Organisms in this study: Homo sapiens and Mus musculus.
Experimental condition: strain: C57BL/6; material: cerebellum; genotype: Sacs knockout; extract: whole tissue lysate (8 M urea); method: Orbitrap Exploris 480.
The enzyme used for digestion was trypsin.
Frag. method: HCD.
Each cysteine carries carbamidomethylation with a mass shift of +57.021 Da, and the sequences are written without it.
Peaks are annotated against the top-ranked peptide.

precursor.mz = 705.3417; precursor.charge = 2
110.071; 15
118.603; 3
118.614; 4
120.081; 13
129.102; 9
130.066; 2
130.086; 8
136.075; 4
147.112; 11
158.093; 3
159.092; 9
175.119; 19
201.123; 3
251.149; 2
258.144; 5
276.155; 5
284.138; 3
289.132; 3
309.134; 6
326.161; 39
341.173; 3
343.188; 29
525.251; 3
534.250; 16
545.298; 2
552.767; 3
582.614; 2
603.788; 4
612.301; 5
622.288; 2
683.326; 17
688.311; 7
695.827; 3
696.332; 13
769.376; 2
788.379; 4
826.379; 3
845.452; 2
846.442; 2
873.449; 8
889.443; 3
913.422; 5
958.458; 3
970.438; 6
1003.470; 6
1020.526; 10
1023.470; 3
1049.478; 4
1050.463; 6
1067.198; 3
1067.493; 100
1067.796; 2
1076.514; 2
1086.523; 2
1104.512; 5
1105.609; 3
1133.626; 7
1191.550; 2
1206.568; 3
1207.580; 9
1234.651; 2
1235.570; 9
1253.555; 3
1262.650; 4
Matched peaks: 175.12 y(1) +R, 622.29 y(5), 769.38 y(6) +F, 826.38 y(7) +G, 913.42 y(8) +S, 970.44 y(9) +G, 1067.49 y(10) +P, 534.25 y(10)^2+, 612.30 y(11)^2+ +R, 343.19 b(2) +WR, 788.38 b(7), 889.44 b(8) +T, 1003.47 b(9) +N, 1104.51 b(10) +T, 552.77 b(10)^2+, 1235.57 b(11) +M, 158.09 y(1)-NH3, 289.13 y(2)-NH3, 1049.48 y(10)-H2O, 1050.46 y(10)-NH3, 525.25 y(10)-H2O^2+, 1206.57 y(11)-NH3, 603.79 y(11)-NH3^2+, 326.16 b(2)-NH3, 1086.52 b(10)-H2O, 696.33 prec-H2O^2+, 120.08 immonium F, 159.09 immonium W
Top candidate: WRPGSGFTNTMR, near certain
PTMs: none
Precursor mass error: +1.3 ppm
Explained intensity: 64%
Backbone bonds with an ion: 11 of 11
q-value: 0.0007
Termini: one end was not made by the enzyme
Order taken from the database: none